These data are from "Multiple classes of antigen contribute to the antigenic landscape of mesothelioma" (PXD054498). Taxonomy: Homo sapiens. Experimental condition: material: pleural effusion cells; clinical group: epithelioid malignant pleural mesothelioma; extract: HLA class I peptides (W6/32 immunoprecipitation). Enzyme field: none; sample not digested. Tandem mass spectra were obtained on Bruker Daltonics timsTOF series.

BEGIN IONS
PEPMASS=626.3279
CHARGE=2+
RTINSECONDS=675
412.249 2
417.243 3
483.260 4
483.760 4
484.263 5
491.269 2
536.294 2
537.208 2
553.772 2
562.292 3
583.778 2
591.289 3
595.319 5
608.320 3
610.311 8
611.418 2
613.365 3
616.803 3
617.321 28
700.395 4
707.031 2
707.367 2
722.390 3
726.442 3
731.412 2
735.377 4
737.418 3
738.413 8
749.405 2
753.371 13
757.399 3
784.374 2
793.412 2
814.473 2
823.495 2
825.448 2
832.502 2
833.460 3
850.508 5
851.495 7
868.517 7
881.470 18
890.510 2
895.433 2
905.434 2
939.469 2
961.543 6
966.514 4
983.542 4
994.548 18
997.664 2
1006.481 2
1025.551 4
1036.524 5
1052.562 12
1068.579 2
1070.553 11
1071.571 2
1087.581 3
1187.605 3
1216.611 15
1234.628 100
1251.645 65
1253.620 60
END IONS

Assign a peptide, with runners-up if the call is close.
1) QEIKQKIDSY	almost certain, 99%

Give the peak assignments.
753.371 → y6
881.470 → y7
994.548 → y8
868.517 → b7
983.542 → b8
610.311 → b5-NH3
737.418 → b6-H2O
738.413 → b6-NH3
850.508 → b7-H2O
851.495 → b7-NH3
966.514 → b8-NH3
483.760 → b8-NH3++
1052.562 → b9-H2O
617.321 → p-H2O++
1251.645 → p
484.263 → b8-NH3++ isotope

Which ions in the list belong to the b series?
b7 and b8.

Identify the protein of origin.
Ras association domain-containing protein 5 (RASSF5, Q8WWW0), residues 209 to 218.

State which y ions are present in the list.
y6, y7 and y8.